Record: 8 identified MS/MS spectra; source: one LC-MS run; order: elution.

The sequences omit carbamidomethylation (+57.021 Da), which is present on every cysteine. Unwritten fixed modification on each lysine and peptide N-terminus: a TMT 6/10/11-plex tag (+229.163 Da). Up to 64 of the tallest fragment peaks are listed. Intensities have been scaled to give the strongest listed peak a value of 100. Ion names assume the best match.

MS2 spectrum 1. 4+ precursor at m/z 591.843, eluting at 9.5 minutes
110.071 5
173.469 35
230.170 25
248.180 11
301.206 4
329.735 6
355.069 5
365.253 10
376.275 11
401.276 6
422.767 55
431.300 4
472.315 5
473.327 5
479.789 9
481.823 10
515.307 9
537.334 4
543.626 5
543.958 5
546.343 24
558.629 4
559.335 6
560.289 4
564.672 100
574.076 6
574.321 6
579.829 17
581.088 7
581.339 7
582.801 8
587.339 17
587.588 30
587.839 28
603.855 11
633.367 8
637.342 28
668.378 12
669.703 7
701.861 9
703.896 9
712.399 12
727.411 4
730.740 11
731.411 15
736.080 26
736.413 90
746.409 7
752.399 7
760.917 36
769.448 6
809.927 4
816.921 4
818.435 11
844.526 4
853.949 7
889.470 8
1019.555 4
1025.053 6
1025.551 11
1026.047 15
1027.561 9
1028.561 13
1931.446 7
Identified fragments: 422.767 (b4 2+); 760.917 (y9 2+); 587.588 (p-NH3 4+); 637.342 (b8 2+); 587.839 (p-NH3 4+ isotope); 230.170 (intact tag); 546.343 (y5 2+); 587.339 (p-H2O 4+); 579.829 (b7 2+); 668.378 (y7 2+); 603.855 (y6 2+); 818.435 (y10 2+); 376.275 (y1); 365.253 (b3 2+); 481.823 (y4 2+); 701.861 (b9 2+); 479.789 (b5 2+); 515.307 (b6 2+); 703.896 (y8 2+); 889.470 (y12 2+); 853.949 (y11 2+); 329.735 (b2 2+); 537.334 (y5-H2O 2+); 844.526 (b4); 431.300 (y3 2+)
Assignment: KAADNAEN[Deamidated]ETQKK (prob. 0.99)
Molecular formula: C90[13C]16H178N22[15N]4O33 | Monoisotopic mass: 2363.3468 Da | Species: Chaetomium thermophilum

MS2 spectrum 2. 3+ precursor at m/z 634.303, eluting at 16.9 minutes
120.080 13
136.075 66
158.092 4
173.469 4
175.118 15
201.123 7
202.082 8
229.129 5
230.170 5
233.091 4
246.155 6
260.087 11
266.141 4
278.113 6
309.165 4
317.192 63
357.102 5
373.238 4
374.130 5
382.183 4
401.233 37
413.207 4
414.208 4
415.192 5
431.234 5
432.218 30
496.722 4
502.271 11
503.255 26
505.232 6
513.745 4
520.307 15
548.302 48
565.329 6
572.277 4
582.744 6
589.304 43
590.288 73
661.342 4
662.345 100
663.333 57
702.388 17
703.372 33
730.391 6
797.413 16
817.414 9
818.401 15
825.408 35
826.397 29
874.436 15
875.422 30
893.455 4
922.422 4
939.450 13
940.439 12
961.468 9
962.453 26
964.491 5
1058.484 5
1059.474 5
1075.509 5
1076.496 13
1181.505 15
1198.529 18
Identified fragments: 662.345 (b4); 590.288 (y6); 136.075 (Y immonium); 317.192 (y3); 548.302 (b3); 401.233 (b2); 825.408 (b5); 703.372 (y7); 432.218 (y4); 875.422 (y9); 962.453 (y10); 503.255 (y5); 1198.529 (b9); 797.413 (a5); 175.118 (y1); 520.307 (a3); 818.401 (y8); 1181.505 (b9-NH3); 1076.496 (y11); 120.080 (F immonium); 939.450 (b6); 260.087 (int. SGD); 202.082 (int. NS); 201.123 (int. IS); 246.155 (y2); 278.113 (int. NY); 1058.484 (y11-H2O); 230.170 (intact tag); 229.129 (y2-NH3); 415.192 (y4-NH3); 1059.474 (y11-NH3); 374.130 (int. NSGD); 414.208 (y4-H2O); 572.277 (y6-H2O); 373.238 (a2); 922.422 (b6-NH3); 158.092 (y1-NH3)
Assignment: GNFNYNSGDISAN[Deamidated]AAR (prob. 0.99)
Molecular formula: C77[13C]4H122N23[15N]O29 | Monoisotopic mass: 1899.8914 Da | Species: Chaetomium thermophilum

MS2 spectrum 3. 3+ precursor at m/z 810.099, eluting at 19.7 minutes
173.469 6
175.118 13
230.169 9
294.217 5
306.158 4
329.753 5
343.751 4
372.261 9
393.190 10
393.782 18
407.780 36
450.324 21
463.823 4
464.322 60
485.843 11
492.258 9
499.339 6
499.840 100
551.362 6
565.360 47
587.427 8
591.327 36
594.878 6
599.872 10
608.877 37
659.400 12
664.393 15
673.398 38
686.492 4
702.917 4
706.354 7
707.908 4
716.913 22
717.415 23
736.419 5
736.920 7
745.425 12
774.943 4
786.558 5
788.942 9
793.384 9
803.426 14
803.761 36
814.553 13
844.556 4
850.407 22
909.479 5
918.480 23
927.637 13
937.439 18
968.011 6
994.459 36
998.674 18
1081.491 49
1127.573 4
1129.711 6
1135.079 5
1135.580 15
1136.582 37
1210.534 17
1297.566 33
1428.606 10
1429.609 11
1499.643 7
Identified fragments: 499.840 (b6 2+); 464.322 (b5 2+); 1081.491 (y11); 565.360 (b7 2+); 673.398 (b9 2+); 608.877 (b8 2+); 591.327 (y5); 994.459 (y10); 803.761 (p-NH3 3+); 407.780 (b4 2+); 1297.566 (y13); 918.480 (b15 2+); 717.415 (b10 2+ isotope); 850.407 (y8); 716.913 (b10 2+); 937.439 (y9); 998.674 (b6); 1210.534 (y12); 664.393 (b9-H2O 2+); 803.426 (p-H2O 3+); 814.553 (b4); 175.118 (y1); 927.637 (b5); 745.425 (b11 2+); 1429.609 (y14 isotope); 599.872 (b8-H2O 2+); 393.190 (y3); 1428.606 (y14); 788.942 (b12 2+); 492.258 (y4); 230.169 (intact tag); 372.261 (b3 2+); 793.384 (y7); 587.427 (b1); 706.354 (y6); 736.920 (b11-H2O 2+ isotope); 1499.643 (y15); 1129.711 (b7); 968.011 (b16 2+); 736.419 (b11-H2O 2+); 294.217 (b1 2+); 909.479 (b15-H2O 2+); 786.558 (a4); 686.492 (b2); 707.908 (b10-H2O 2+); 343.751 (b2 2+); 306.158 (y2)
Assignment: KVGALAMSESGSGSDVVSMR as its M+2 isotope (prob. 0.99)
Molecular formula: C95[13C]8H178N26[15N]2O34S2 | Monoisotopic mass: 2425.2711 Da | Species: Chaetomium thermophilum

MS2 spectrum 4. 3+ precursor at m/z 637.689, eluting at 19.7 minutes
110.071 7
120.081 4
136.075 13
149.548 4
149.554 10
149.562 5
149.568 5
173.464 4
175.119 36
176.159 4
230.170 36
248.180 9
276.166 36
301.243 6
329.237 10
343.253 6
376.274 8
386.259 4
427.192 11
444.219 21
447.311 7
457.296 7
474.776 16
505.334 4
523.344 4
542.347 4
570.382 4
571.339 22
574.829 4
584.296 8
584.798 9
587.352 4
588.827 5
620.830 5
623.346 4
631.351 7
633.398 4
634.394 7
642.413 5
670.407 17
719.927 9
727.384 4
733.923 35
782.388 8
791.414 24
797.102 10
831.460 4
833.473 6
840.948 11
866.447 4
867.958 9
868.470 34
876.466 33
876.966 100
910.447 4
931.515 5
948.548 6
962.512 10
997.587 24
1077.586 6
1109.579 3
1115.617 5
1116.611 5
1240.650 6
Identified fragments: 230.170 (intact tag); 175.119 (y1); 733.923 (b9 2+); 868.470 (b12 2+); 791.414 (y12 2+); 571.339 (b4); 444.219 (y4); 670.407 (b5); 474.776 (y6 2+); 136.075 (Y immonium); 427.192 (y4-NH3); 962.512 (b7); 329.237 (b1); 457.296 (b3); 631.351 (p-H2O 3+); 301.243 (a1); 833.473 (b6); 948.548 (y6); 1077.586 (y7); 1240.650 (y8); 642.413 (a5); 620.830 (y8 2+); 931.515 (y6-NH3); 386.259 (b2); 727.384 (y10 2+); 505.334 (int. FK); 120.081 (F immonium); 1109.579 (b8)
Assignment: VGANVYEFKPGDR as its M+1 isotope (prob. 0.99)
Molecular formula: C81[13C]8H138N20[15N]2O24 | Monoisotopic mass: 1909.0463 Da | Species: Chaetomium thermophilum

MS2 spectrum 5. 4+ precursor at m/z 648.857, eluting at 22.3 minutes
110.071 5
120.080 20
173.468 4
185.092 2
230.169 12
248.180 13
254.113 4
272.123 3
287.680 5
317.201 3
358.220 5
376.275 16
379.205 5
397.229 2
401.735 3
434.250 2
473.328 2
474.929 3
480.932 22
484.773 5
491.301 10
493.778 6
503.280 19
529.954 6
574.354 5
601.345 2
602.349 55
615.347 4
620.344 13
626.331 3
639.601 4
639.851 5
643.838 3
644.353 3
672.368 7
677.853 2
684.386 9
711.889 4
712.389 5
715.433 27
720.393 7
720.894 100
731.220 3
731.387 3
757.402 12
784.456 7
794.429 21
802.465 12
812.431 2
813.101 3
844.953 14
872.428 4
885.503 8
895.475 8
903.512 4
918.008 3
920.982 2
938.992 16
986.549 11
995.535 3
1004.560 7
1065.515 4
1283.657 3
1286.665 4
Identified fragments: 720.894 (y8 2+); 602.349 (b3); 715.433 (b4); 480.932 (y8 3+); 794.429 (y9 2+); 120.080 (F immonium); 503.280 (b2); 376.275 (y1); 938.992 (y12 2+); 844.953 (y10 2+); 620.344 (y3); 230.169 (intact tag); 757.402 (y4); 802.465 (b5); 491.301 (y2); 684.386 (int. PNKD); 885.503 (b6-H2O); 895.475 (y11 2+); 1004.560 (b7); 784.456 (b5-H2O); 672.368 (y7 2+); 529.954 (y9 3+); 574.354 (a3); 379.205 (y4 2+); 712.389 (y8-H2O 2+ isotope); 110.071 (H immonium); 903.512 (b6); 615.347 (y6 2+); 711.889 (y8-H2O 2+); 872.428 (y5); 918.008 (b12 2+); 317.201 (b1); 644.353 (p-NH3 4+); 995.535 (y13 2+); 626.331 (y12 3+)
Assignment: SWVISTTFPNKDHEDK as its M+1 isotope (prob. 0.99)
Molecular formula: C109[13C]12H186N25[15N]3O34 | Monoisotopic mass: 2590.4000 Da | Species: Chaetomium thermophilum

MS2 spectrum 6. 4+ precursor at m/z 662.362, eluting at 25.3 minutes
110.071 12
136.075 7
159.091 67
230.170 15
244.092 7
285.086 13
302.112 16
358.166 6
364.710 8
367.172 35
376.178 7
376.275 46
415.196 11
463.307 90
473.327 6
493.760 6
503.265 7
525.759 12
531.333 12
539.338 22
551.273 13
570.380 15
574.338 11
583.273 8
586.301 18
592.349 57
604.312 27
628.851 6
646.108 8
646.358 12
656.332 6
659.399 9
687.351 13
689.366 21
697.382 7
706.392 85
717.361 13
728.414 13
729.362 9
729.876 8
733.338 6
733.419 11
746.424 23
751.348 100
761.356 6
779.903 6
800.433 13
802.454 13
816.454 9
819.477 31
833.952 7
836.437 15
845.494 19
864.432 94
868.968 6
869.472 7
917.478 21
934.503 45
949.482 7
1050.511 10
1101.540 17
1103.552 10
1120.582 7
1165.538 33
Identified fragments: 376.275 (y1); 604.312 (y8 2+); 746.424 (b5); 539.338 (y2); 845.494 (b6); 230.170 (intact tag); 728.414 (b5-H2O); 110.071 (H immonium); 531.333 (b3); 646.358 (p-CH4SO 4+ isotope); 733.419 (y4); 659.399 (b4); 816.454 (y5-CH4SO); 646.108 (p-CH4SO 4+); 833.952 (b13 2+); 136.075 (Y immonium); 779.903 (y11 2+)
Assignment: STLQSVIETHINNVM[Oxidation]GHYK as its M+1 isotope (prob. 0.90)
Molecular formula: C110[13C]8H191N29[15N]2O35S | Monoisotopic mass: 2644.4049 Da | Species: Chaetomium thermophilum

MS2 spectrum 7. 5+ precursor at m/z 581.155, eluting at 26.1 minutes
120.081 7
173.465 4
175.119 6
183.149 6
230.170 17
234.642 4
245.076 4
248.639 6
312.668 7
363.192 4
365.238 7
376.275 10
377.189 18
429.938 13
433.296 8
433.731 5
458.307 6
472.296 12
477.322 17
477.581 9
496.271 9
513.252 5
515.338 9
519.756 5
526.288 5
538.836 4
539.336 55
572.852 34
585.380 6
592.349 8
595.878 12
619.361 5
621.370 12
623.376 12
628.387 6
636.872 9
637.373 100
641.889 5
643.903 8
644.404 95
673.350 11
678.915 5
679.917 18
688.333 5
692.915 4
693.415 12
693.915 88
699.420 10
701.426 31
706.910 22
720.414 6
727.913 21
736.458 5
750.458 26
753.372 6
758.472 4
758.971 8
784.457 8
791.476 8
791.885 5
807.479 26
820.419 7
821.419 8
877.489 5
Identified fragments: 637.373 (b7 2+); 644.404 (y7 2+); 693.915 (b8 2+); 539.336 (y5 2+); 572.852 (b6 2+); 701.426 (y8 2+); 807.479 (b10 2+); 750.458 (b9 2+); 477.322 (y2); 230.170 (intact tag); 429.938 (y7 3+); 595.878 (y6 2+); 472.296 (b2); 693.415 (y8-NH3 2+ isotope); 376.275 (y1); 515.338 (b5 2+); 592.349 (y3); 720.414 (y4); 585.380 (b3); 245.076 (int. DE); 692.915 (y8-NH3 2+)
Assignment: LEISKDELLNPIKQDTK as its M+1 isotope (prob. 0.99)
Molecular formula: C119[13C]16H230N26[15N]4O38 | Monoisotopic mass: 2899.7405 Da | Species: Chaetomium thermophilum

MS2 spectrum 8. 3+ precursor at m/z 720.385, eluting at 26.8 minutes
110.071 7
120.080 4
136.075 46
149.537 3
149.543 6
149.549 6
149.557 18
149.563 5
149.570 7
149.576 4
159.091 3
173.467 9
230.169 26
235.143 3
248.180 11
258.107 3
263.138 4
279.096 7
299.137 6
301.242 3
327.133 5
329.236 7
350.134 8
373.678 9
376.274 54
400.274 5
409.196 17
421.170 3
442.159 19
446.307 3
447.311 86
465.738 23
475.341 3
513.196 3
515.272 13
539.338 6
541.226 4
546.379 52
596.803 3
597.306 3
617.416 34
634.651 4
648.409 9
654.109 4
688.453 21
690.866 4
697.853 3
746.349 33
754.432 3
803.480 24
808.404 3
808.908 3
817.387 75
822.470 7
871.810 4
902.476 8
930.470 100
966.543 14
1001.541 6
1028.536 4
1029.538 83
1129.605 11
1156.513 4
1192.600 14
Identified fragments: 930.470 (b7); 447.311 (y2); 1029.538 (b8); 817.387 (b6); 376.274 (y1); 546.379 (y3); 136.075 (Y immonium); 617.416 (y4); 746.349 (b5); 230.169 (intact tag); 803.480 (y6); 688.453 (y5); 442.159 (int. YYD); 966.543 (y7); 1192.600 (b9); 1129.605 (y8); 350.134 (int. YDA); 902.476 (a7); 279.096 (int. YD); 1001.541 (a8); 299.137 (int. YY-CO); 327.133 (int. YY); 263.138 (int. VY); 541.226 (int. VYYD); 258.107 (int. DAA); 235.143 (int. VY-CO); 513.196 (int. YYDA); 421.170 (int. YDAA)
Assignment: GETNDALVYYDAAVAK as its M+1 isotope (prob. 0.99)
Molecular formula: C91[13C]8H154N20[15N]2O31 | Monoisotopic mass: 2157.1359 Da | Species: Chaetomium thermophilum

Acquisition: This sample is of Thermochaetoides thermophila origin. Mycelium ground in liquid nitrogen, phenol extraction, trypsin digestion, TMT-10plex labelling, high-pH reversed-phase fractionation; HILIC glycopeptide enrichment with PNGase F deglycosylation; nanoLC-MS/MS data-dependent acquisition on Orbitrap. Recorded for this sample: strain: CGMCC 3.17990; material: mycelium; medium: CCM medium; time: 3 days growth; temperature: 30, 50 and 55 °C mixed in one TMT set; fraction: 11. The enzyme used for digestion was trypsin. Instrument: Q Exactive Plus (fragmentation by HCD).